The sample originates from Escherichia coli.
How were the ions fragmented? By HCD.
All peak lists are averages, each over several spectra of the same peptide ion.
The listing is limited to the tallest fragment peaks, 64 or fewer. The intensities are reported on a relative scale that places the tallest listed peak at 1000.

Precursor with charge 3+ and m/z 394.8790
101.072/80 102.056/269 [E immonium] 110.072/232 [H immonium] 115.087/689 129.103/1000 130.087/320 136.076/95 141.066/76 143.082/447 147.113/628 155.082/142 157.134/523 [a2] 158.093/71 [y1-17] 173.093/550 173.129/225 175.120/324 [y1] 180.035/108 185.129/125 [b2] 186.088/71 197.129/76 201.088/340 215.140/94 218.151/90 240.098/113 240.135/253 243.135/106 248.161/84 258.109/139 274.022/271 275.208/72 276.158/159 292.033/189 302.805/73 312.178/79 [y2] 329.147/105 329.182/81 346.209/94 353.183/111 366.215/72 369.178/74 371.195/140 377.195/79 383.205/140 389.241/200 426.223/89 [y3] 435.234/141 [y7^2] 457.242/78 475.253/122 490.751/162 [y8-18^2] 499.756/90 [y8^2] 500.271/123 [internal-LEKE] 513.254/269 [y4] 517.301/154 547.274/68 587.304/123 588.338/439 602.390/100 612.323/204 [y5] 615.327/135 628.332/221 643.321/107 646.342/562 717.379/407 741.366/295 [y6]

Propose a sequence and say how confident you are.
ALEKEVSNHR, probability 99%

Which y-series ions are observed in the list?
y1, y2, y3, y4, y5, y6, y7 and y8.

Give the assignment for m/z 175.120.
At m/z 175.120: y1, corresponding to the last residue (R), charge 1+.

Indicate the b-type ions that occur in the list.
b2.